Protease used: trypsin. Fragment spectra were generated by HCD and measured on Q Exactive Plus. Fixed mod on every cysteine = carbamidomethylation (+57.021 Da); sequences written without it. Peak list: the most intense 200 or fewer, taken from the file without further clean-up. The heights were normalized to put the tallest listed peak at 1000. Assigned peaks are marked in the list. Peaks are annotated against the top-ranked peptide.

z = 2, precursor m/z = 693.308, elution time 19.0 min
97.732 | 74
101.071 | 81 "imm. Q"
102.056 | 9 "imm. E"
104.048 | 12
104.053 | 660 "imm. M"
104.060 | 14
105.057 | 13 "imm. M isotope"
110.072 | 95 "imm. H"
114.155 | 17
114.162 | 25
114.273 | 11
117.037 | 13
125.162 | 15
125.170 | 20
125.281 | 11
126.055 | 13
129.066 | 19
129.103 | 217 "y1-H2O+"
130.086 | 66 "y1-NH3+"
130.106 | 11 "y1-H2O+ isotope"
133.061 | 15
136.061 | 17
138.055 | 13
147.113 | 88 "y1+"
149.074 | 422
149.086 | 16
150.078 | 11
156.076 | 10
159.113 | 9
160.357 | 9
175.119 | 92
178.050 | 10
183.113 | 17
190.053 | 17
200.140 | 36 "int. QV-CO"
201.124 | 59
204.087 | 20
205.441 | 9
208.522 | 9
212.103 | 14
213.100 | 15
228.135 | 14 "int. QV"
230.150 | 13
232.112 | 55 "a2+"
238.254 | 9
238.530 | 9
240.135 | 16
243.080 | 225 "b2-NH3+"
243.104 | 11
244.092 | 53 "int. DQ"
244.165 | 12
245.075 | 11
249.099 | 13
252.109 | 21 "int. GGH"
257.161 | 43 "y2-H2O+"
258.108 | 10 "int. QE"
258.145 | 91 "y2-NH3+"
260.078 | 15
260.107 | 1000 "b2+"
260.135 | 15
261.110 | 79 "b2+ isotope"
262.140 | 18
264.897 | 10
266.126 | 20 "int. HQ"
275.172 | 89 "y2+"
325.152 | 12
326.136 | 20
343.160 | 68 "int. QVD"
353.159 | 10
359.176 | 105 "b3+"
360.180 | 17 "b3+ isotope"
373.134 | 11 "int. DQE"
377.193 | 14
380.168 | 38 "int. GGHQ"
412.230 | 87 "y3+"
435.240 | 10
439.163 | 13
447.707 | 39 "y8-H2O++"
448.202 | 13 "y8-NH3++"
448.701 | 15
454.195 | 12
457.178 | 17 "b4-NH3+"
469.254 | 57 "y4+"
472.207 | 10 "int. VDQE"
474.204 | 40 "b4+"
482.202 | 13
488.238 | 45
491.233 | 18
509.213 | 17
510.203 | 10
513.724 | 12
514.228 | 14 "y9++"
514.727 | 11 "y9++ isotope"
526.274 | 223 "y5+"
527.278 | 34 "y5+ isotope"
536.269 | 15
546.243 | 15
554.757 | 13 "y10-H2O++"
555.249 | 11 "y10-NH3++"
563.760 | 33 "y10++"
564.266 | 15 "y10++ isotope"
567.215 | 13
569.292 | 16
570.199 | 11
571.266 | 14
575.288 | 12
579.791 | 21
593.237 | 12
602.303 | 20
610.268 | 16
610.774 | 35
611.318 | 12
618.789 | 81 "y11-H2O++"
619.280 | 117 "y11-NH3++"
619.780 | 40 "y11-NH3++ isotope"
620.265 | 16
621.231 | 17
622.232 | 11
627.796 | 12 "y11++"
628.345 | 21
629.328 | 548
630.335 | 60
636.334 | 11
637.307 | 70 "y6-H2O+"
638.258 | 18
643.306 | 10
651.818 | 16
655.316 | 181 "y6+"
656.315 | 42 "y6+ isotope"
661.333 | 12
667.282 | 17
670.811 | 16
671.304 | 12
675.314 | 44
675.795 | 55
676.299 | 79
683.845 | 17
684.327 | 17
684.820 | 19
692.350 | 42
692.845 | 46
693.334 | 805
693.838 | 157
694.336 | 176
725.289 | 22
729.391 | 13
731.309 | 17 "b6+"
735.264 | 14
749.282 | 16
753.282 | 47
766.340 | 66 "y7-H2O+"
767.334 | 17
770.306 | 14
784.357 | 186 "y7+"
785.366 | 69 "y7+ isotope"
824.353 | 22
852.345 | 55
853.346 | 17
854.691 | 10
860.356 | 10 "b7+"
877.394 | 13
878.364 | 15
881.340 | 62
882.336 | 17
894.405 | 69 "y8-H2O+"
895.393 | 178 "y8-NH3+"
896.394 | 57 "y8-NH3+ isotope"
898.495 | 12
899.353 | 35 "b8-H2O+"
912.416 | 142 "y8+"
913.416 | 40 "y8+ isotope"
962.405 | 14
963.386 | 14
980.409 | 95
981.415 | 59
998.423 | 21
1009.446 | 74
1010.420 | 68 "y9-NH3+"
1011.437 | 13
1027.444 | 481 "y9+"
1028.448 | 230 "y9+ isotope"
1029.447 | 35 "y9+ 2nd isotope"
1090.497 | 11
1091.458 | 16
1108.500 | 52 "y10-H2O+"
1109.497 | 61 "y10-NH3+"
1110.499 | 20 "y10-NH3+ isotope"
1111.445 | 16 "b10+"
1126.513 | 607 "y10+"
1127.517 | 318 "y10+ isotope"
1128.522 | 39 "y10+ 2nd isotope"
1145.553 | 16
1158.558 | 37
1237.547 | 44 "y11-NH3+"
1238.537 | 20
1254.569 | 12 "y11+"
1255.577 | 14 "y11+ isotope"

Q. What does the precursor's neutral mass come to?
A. Neutral mass = 2 × (m/z − 1.00728) = 1384.601 Da.

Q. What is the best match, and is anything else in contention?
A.
1) MQVDQEEGGHQK | very strong, 99%

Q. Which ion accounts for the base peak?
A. The ion observed at m/z 260.107 is b2+. It represents the first 2 residues (MQ), charge 1+.

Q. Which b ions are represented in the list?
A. b2, b3, b4, b6, b7 and b10.

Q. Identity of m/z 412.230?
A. The peak at m/z 412.230 is assigned to y3+, which represents the last 3 residues (HQK), charge 1+.

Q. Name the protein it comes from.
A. Heat shock 70 kDa protein 4L (Hspa4l, P48722), residues 528 to 539.